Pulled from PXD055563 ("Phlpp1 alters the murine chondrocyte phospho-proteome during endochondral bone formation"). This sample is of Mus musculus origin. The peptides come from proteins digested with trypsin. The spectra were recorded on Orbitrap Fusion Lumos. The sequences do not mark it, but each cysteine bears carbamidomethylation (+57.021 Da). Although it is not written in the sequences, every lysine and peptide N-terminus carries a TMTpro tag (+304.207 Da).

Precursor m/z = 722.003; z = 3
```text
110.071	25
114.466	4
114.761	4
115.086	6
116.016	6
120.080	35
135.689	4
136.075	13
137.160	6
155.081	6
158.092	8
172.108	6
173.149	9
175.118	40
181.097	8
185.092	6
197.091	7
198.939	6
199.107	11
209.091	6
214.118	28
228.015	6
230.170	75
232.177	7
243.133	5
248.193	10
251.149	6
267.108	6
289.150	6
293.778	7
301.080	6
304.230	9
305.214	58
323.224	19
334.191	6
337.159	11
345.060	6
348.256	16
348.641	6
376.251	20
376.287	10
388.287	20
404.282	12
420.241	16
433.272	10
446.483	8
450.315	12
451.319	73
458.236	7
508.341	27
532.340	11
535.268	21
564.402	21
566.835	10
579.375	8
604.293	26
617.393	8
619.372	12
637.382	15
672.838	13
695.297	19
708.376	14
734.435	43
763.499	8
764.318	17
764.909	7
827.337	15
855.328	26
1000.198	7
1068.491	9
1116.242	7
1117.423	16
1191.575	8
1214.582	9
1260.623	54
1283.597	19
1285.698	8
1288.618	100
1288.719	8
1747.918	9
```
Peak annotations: {"451.319": "y1+", "508.341": "y2+", "637.382": "y3+", "734.435": "y4+", "420.241": "b1+", "535.268": "b2+", "695.297": "b3+", "855.328": "b4+", "1117.423": "b6+", "619.372": "y3-H2O+", "827.337": "a4+", "120.080": "Imm-F", "305.214": "tag ion"}
Best hit: DDCCFDANQPEGK 0.99
Formula: C77[13C]14H140N20[15N]4O32S2
Calculated mass: 2162.9858 Da
Matched intensity: 30%
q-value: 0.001
From protein: Disintegrin and metalloproteinase domain-containing protein 10 (Adam10, O35598)
Residues: 482-494
Organism: Mus musculus
Residues whose order the peaks leave open: F5-D6, A7-Q9